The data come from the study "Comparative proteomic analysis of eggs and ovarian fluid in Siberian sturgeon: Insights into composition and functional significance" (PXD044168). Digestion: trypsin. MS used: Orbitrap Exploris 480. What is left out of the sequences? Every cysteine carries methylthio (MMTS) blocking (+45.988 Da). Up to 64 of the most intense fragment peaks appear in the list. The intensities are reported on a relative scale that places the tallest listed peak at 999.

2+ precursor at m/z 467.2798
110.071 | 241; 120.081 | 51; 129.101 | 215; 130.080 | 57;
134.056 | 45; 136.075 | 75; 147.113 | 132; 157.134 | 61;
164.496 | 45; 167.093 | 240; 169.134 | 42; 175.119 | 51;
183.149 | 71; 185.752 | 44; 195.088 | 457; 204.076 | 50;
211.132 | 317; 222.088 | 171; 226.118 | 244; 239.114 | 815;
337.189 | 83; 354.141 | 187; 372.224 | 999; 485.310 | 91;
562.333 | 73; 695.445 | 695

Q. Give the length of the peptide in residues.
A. 8 residues in total.

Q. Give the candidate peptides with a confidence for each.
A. THPLIPQK (secure)

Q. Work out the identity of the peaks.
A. imm H (110.071), y1-H2O+ (129.101), y1+ (147.113), int PQ (226.118), b2+ (239.114), y3+ (372.224), y4+ (485.310), b5+ (562.333), y6+ (695.445)

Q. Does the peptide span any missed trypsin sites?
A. No site was missed.

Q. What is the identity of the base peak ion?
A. That's y3+ at m/z 372.224, in other words the last 3 residues (PQK), charge 1+.